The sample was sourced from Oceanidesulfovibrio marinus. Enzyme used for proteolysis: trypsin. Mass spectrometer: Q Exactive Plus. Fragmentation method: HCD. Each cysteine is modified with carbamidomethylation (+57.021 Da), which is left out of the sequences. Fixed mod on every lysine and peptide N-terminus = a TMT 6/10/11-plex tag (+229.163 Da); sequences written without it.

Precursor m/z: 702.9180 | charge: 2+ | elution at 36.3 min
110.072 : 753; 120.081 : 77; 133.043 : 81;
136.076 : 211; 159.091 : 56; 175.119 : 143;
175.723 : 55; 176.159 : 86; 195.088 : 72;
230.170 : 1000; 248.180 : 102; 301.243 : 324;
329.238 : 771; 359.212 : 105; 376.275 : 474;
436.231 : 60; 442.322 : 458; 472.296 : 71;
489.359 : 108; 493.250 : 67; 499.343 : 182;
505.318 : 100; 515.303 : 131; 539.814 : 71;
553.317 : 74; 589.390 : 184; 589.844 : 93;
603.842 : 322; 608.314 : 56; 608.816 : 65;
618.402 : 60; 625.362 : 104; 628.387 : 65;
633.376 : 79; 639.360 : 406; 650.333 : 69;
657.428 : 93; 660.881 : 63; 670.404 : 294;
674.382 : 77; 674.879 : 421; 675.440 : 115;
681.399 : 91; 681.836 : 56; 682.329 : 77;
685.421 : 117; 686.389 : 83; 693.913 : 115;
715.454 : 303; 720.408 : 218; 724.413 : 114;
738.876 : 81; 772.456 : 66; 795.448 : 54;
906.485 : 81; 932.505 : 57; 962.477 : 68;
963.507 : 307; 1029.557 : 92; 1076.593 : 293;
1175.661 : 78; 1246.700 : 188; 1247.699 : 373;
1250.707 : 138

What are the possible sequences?
VLGWSQEK (99%)

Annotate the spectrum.
Imm-W	159.09
tag ion	230.17
a1	301.24
b1	329.24
y1	376.28
b2	442.32
b3	499.34
y2	505.32
y3	633.38
a4	657.43
b4	685.42
precursor-H2O^2	693.91
y4	720.41
b5	772.46
y5	906.49
y6	963.51
b7	1029.56
y7	1076.59
Apparently also in the isolation window: GIDIYTHGEM(+15.99)IPCHGYPELK/4 at m/z 701.86, with y2 489.36, b3 515.30, y3 618.40, b4 628.39, y4 715.45